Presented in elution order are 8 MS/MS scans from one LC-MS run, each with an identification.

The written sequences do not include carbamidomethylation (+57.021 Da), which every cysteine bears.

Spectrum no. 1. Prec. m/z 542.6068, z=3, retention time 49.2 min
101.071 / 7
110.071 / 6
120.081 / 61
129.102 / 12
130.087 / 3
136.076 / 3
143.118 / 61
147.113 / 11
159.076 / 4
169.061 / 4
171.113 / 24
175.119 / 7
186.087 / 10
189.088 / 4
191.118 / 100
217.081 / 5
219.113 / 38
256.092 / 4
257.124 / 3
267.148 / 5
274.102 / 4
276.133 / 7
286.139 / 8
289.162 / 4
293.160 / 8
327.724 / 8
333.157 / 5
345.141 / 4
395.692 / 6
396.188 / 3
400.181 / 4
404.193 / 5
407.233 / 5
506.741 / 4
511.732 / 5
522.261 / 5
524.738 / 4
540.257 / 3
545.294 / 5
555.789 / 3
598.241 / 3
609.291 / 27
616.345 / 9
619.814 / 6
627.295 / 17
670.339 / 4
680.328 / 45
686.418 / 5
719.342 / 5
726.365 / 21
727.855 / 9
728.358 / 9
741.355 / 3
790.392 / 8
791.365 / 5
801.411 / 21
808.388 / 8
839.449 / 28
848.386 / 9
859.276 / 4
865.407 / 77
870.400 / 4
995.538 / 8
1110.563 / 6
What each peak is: y1 +R 175.12, y3 +GG 289.16, y6 +SNH 627.30, y7 +V 726.37, y8 +I 839.45, y10 +GV 995.54, y11 +D 1110.56, y11^2 555.79, y13^2 +GA 619.81, y14^2 +T 670.34, y15^2 +D 727.86, b2 +AV 171.11, b3 +D 286.14, y6-18 609.29, y15-17^2 719.34, a2 143.12, internal DTG-18 256.09, internal DTG 274.10, internal DTGA 345.14, imm. H 110.07, y15^2+i 728.36
Top hit: AVDTGADGVIVSNHGGR picked at isotope +1
Confidence: secure, 99%
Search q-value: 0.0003 | Order taken from the database: A1-V2, G5-A6, G8-V9, S12-H14

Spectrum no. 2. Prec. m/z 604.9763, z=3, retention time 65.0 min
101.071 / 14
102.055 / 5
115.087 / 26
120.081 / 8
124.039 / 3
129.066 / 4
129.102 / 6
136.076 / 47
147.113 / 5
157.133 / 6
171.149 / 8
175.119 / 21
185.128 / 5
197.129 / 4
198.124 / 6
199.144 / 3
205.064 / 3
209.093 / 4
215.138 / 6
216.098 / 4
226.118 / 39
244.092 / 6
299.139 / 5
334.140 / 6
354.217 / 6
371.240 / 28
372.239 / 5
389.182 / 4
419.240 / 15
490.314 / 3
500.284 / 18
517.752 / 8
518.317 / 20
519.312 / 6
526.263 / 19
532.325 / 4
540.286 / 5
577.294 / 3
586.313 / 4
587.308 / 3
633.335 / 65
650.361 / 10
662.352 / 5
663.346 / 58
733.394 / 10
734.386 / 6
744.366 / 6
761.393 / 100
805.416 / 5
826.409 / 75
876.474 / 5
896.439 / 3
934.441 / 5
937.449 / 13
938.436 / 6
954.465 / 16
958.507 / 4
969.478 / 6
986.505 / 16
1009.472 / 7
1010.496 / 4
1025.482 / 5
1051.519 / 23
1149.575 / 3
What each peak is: y1 +R 175.12, y3 +PV 371.24, y4 +E 500.28, y5 +Y 663.35, y6 +Y 826.41, y7 +Q 954.47, y8 +P 1051.52, y8^2 526.26, b3 +RVY 419.24, b5 +VD 633.34, b6 +Q 761.39, b8 +PQ 986.51, b9 +Y 1149.58, y3-17 354.22, y7-17 937.45, y8-17^2 517.75, b2-17^2 120.08, b6-17 744.37, b8-17 969.48, a6 733.39, a8 958.51, internal PV 197.13, internal QP-28 198.12, internal DQ-28 216.10, internal QP 226.12, internal DQ 244.09, internal PQY 389.18, imm. Q 101.07, imm. E 102.06, imm. Y 136.08
Top hit: RVYVDQPQYYEPVR picked at isotope +1
Confidence: secure, 99%
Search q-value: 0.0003 | Order taken from the database: R1-Y3, V4-D5, P12-V13

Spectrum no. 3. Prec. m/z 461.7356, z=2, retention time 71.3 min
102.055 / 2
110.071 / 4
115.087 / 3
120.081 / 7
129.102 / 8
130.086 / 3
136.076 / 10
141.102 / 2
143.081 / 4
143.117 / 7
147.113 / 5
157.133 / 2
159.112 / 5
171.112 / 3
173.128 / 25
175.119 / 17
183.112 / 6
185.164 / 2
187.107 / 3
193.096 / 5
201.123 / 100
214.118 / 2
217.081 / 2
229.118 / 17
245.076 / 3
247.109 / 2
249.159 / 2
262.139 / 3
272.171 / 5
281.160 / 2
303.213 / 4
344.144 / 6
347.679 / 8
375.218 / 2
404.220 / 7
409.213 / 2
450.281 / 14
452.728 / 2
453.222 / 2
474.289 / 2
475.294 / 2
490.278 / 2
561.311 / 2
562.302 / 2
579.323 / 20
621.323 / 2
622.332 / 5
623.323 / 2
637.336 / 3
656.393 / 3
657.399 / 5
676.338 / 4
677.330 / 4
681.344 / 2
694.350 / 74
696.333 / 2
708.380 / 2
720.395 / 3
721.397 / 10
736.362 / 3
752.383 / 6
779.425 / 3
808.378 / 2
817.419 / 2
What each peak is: y1 +R 175.12, y2 +K 303.21, y3 +F 450.28, y4 +E 579.32, y5 +D 694.35, y5^2 347.68, y6^2 +L 404.22, b2 +DL 229.12, b3 +D 344.14, y4-18 561.31, y4-17 562.30, y4-18^2 281.16, y5-18 676.34, a2 201.12, p-18^2 452.73, p-17^2 453.22, internal DE-28 217.08, internal DE 245.08, imm. E 102.06, imm. F 120.08
Top hit: DLDEFKR
Confidence: secure, 99%
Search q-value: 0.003 | Order taken from the database: none

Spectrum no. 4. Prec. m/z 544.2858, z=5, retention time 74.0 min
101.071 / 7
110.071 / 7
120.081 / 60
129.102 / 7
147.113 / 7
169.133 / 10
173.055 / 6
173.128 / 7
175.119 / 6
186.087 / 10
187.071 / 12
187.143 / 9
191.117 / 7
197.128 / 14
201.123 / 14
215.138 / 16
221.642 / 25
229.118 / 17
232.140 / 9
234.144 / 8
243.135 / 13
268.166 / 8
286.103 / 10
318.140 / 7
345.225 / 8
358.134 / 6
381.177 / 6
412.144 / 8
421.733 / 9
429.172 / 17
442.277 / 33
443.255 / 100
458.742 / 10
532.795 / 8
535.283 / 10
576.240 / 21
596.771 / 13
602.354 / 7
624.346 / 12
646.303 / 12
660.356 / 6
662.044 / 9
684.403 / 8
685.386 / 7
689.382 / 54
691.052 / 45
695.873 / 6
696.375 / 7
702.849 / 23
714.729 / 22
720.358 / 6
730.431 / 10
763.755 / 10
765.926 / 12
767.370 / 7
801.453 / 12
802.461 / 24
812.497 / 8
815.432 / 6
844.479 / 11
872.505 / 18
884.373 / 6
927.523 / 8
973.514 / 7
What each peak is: y1 +R 175.12, y2 +G 232.14, y3 +I 345.23, y4 +P 442.28, y4^2 221.64, y6 +EL 684.40, y7 +K 812.50, y8 +D 927.52, y9^2 +H 532.80, y12^2 +GPT 660.36, y13^2 +A 695.87, y17^3 624.35, y18^3 +I 662.04, y19^3 +S 691.05, y20^3 +A 714.73, y21^3 +F 763.76, b2 +AN[+0.9840] 187.07, b5 +GGQ 429.17, b6 +F 576.24, b5-17 412.14, internal PIG 268.17, internal N[+0.9840]GGQ 358.13, imm. Q 101.07, imm. H 110.07, imm. F 120.08, y13^2+i 696.38
Top hit: AN[+0.9840]GGQFASINRPIAGPTHDKELPIGR
Confidence: probable, 95%
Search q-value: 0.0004 | Order taken from the database: A1-N2, G3-Q5, N10-I13, G15-T17, E21-L22

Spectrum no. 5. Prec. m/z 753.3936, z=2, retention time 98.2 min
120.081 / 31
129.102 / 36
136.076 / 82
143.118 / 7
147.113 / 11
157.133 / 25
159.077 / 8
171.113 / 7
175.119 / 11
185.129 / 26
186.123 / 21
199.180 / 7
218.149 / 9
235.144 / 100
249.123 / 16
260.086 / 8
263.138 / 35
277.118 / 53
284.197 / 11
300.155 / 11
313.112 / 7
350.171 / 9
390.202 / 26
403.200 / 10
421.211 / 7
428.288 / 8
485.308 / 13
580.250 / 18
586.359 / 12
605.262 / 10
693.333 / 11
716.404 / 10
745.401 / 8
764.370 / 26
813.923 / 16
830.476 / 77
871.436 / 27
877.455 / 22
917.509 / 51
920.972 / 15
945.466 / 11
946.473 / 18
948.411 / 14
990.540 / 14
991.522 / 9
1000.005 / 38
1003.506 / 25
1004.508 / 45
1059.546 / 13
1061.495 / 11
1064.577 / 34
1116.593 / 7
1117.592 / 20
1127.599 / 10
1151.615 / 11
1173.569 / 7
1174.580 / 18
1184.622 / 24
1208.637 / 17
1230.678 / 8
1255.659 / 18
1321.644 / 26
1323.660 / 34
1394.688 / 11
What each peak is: y1 +K 147.11, y10 1003.51, y11 +L 1116.59, b2 +FE 277.12, b3 +L 390.20, y1-18 129.10, a2 249.12, imm. F 120.08
Top hit: FELLGTEADVANVK
Confidence: probable, 90%
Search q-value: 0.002 | Order taken from the database: F1-E2, G5-V13

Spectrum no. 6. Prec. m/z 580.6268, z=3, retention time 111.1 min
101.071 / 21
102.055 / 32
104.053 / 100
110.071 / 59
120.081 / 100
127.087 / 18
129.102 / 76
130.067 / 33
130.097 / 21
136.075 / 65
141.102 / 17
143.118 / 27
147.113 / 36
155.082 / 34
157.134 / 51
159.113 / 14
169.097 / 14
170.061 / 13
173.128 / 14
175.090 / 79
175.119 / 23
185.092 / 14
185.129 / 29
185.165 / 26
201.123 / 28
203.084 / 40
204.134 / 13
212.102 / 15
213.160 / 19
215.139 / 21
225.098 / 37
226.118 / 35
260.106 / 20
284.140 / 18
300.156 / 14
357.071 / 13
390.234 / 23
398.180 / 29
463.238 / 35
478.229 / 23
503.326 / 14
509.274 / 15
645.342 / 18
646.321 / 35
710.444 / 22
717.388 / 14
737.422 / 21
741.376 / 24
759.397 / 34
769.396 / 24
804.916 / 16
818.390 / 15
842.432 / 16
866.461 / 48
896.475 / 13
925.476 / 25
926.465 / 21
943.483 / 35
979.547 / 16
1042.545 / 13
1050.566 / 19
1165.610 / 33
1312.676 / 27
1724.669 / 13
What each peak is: y1 +K 147.11, y3 +KD 390.23, y6 +AYL 737.42, y7 +E 866.46, y8 +L 979.55, y10 +DA 1165.61, y11 +F 1312.68, y14^2 +GPA 769.40, y15^2 +A 804.92, b2 +MA 203.08, b3 +G 260.11, y1-18 129.10, a2 175.09, internal AGP 226.12, internal DAL 300.16, imm. E 102.06, imm. M 104.05, imm. F 120.08, imm. Y 136.08
Top hit: MAGPAFDALEAYLKDK
Confidence: secure, 99%
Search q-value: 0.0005 | Order taken from the database: P4-A5, D7-A8, A11-L13, K14-D15

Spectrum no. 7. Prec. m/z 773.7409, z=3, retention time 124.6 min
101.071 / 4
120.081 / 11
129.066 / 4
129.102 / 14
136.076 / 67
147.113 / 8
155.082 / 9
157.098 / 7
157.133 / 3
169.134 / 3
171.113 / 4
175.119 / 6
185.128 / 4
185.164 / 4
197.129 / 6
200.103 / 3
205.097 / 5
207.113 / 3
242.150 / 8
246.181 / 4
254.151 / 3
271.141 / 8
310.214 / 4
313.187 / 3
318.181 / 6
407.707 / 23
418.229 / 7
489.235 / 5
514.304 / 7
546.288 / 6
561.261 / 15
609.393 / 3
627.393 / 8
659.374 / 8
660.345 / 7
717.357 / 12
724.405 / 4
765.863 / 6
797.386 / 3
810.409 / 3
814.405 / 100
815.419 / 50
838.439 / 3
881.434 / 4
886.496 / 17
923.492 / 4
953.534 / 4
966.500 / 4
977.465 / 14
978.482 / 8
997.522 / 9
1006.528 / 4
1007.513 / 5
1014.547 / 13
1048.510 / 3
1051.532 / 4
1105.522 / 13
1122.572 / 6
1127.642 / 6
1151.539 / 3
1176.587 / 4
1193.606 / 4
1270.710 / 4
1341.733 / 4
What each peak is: y1 +R 175.12, y5 561.26, y7 +GV 717.36, y8 +P 814.41, y8^2 407.71, y9 +Y 977.47, y9^2 489.24, y10 +A 1048.51, y11 +G 1105.52, y12 +A 1176.59, b2 +FG 205.10, b3 +L 318.18, b5 +PV 514.30, b6 +I 627.39, b13 1270.71, b14 +A 1341.73, y8-17 797.39, internal AG-28 101.07, internal AG 129.07, internal GV-28 129.10, internal PG 155.08, internal GV 157.10, internal PV-28 169.13, internal GL 171.11, internal PV 197.13, internal AGA 200.10, internal PGV 254.15, internal LPV 310.21, internal PVISLV 609.39, imm. F 120.08, imm. Y 136.08
Top hit: FGLPVISLVDTAGAYPGVGAEER picked at isotope +1
Confidence: secure, 99%
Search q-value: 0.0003 | Order taken from the database: F1-G2, P4-V5, S7-T11, G17-V18, G19-E22

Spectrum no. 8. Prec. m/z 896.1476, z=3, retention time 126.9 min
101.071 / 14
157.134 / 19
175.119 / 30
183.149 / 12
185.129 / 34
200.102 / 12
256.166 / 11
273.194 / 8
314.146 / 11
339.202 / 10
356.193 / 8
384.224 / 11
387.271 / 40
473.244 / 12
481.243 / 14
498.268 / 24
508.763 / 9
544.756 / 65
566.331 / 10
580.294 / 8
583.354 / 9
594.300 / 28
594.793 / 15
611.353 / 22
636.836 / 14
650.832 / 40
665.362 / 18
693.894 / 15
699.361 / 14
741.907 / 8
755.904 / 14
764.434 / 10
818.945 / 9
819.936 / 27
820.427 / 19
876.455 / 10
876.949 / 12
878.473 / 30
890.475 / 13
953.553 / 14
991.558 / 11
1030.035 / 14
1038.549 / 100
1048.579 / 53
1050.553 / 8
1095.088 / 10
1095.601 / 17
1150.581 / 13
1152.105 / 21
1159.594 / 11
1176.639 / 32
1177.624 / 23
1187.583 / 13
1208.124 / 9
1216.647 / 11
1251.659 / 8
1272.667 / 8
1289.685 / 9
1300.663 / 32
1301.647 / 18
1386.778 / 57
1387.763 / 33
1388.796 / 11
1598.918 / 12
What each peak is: y1 +R 175.12, y3 +IV 387.27, y5 +YD 665.36, y6 +V 764.43, y7 +N 878.47, y8 +I 991.56, y9 +G 1048.58, y10 +Q 1176.64, y12 +PI 1386.78, y12^2 693.89, y14 +VL 1598.92, y15^2 +D[+37.9469] 876.46, y18^2 +PNI 1038.55, y19^2 +I 1095.09, y20^2 +N 1152.11, y22^2 +AQ 1251.66, b2 +LA 185.13, b3 +A 256.17, b4 +Q 384.22, b5 +N 498.27, b6 +I 611.35, b11 1187.58, b12 +L 1300.66, y18-17^2 1030.04, b5-17 481.24, a2 157.13, a6 583.35, a12 1272.67, p-17^3 890.48, internal AQ 200.10, internal AQN 314.15, internal PIQ 339.20, internal QNI 356.19, imm. Q 101.07, y15^2+i 876.95
Top hit: LAAQNIPNIDVLPIQGINVYDIVR, carrying a calcium ion in place of two protons (+37.947 Da) at an undetermined site
Confidence: probable, 90%

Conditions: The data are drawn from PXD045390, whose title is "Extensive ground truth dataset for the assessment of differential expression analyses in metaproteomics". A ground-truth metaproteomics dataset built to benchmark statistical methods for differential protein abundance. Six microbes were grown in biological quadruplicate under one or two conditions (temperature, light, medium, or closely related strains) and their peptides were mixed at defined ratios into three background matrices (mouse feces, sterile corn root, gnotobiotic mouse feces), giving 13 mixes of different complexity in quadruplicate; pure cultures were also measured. The peptides come from proteins digested with trypsin. Instrument: Orbitrap Exploris 480; fragmentation: HCD.